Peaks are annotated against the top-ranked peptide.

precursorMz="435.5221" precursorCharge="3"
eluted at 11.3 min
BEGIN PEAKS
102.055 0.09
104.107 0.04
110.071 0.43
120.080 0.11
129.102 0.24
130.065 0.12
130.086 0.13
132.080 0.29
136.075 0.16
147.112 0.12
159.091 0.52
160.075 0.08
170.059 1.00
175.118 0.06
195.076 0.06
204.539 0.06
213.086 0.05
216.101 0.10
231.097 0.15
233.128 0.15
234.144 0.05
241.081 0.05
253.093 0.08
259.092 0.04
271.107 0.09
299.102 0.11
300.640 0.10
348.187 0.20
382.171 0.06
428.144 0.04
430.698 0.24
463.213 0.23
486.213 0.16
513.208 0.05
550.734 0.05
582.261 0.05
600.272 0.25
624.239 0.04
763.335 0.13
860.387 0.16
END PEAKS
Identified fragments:
159.09: imm(W)
110.07: imm(H)
600.27: y6
430.70: y8^2+
129.10: y1-H2O
463.21: y5
348.19: y4
136.08: imm(Y)
486.21: y9-H2O^2+
860.39: y8
231.10: internal-EE-CO
130.09: y1-NH3
763.34: y7
147.11: y1
300.64: y6^2+
102.06: imm(E)
253.09: internal-HD
382.17: y7^2+
241.08: internal-EE-H2O
234.14: y2
513.21: internal-PYHD
550.73: y10-H2O^2+
582.26: y6-H2O
259.09: internal-EE
Top candidate: WEEPYHDGGSK, 0.99
PTMs: none; Molecular formula: C58H77N15O20; Error: -1.9 ppm; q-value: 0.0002; Protein: Titin (Ttn, A2ASS6); Residues: 30650-30660; Protein's organism: Mus musculus; Order not shown by the fragments: W1-E3

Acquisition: The sample was taken from Mus musculus. Sample conditions: genotype: wild type; treatment: anti-MCCA antibody pull-down. Protein cleavage by trypsin. The instrument was Q Exactive, and the fragmentation method was HCD.